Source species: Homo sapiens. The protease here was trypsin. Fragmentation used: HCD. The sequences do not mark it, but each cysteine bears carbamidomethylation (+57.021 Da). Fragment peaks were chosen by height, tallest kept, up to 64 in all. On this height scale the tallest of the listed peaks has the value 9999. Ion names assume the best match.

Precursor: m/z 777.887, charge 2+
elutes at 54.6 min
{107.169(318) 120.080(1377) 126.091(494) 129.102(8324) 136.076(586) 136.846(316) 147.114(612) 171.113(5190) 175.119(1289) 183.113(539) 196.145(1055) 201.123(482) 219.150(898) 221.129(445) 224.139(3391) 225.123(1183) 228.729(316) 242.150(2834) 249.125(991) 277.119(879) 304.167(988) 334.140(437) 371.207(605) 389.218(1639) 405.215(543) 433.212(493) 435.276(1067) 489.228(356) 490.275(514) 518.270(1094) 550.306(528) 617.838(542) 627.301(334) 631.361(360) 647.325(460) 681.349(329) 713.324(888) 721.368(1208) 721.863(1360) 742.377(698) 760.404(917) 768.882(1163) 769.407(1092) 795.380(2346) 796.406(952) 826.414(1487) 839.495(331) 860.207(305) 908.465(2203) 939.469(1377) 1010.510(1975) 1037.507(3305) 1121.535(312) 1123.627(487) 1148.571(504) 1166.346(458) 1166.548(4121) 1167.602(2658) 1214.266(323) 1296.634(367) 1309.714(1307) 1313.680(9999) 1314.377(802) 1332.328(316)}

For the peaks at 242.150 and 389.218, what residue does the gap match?
The residue mass of phenylalanine (F) is 147.068, which matches the gap of 147.068.

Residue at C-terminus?
The residue is arginine (R).

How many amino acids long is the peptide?
12 residues in total.

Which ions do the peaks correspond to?
175.119: y1 +R, 435.276: y3 +LF, 795.380: y6 +NMD, 908.465: y7 +L, 1037.507: y8 +E, 1166.548: y9 +E, 242.150: b2 +[Acetyl]-AK, 389.218: b3 +F, 224.139: b2-H2O, 225.123: b2-NH3, 371.207: b3-H2O, 742.377: b6-H2O, 768.882: precursor-H2O 2+, 405.215: int(KFE), 120.080: immonium F

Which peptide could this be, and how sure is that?
[Acetyl]-AKFEELNMDLFR
Estimated confidence: confident, 99%
Close rivals: none

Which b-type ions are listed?
b2 and b3.

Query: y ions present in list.
y1, y3, y6, y7, y8 and y9.

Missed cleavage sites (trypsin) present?
Number missed: 1, directly after K2.